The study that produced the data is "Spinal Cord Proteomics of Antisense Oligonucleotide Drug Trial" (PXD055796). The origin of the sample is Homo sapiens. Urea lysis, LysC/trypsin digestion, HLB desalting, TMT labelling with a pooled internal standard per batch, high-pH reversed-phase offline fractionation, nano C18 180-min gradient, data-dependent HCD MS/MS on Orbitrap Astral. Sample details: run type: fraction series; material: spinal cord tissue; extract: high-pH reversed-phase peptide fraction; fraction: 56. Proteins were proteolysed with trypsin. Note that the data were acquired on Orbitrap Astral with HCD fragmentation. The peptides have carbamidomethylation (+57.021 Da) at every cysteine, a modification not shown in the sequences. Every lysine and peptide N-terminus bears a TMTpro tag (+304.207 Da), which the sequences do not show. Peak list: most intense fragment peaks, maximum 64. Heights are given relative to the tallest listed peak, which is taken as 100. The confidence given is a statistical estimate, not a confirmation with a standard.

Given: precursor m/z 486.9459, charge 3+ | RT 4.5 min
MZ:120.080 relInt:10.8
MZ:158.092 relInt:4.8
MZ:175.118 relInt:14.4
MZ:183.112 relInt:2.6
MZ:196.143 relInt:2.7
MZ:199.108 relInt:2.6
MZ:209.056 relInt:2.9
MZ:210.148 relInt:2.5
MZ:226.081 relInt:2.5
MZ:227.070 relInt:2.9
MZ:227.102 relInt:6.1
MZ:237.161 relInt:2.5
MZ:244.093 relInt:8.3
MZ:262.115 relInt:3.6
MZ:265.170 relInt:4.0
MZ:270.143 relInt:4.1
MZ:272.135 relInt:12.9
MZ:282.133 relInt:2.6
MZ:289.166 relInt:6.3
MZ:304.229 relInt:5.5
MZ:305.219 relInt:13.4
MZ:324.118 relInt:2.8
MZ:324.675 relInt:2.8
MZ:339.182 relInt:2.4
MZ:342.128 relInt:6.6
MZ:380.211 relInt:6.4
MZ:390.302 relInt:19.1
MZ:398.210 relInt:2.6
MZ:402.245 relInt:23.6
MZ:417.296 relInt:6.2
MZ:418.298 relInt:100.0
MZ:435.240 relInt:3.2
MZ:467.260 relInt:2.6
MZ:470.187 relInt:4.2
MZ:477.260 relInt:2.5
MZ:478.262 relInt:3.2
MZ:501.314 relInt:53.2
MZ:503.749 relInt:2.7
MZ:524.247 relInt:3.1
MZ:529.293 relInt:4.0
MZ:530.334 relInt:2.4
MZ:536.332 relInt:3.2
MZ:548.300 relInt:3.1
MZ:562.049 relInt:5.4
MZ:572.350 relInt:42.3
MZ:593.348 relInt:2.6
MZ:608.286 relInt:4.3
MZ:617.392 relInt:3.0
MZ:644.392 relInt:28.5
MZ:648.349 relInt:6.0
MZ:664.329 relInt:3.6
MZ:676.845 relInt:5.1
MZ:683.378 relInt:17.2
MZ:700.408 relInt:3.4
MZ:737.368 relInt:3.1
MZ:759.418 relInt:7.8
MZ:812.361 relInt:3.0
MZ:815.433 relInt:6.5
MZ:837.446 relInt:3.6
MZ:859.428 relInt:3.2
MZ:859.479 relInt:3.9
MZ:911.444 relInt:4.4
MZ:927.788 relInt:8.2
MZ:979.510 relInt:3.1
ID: LPEDQAVINR 99%
Calculated monoisotopic mass: 1457.8163 Da | Precursor error: -0.3 ppm | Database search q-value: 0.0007 | Protein's organism: Homo sapiens | Measured neutral mass: 1457.816 Da | Residues whose order the peaks leave open: P2-E3, I8-N9
Annotation: y1-NH3 158.092, y1 175.118, internal PE-CO 199.108, internal PE 227.102, internal DQ 244.093, y2-NH3 272.135, internal PED-H2O 324.118, internal PED 342.128, a1 390.302, y3 402.245, b1 418.298, internal PEDQ 470.187, y4 501.314, y5 572.350, b3 644.392, y6-NH3 683.378, y6 700.408, b4 759.418, y7 815.433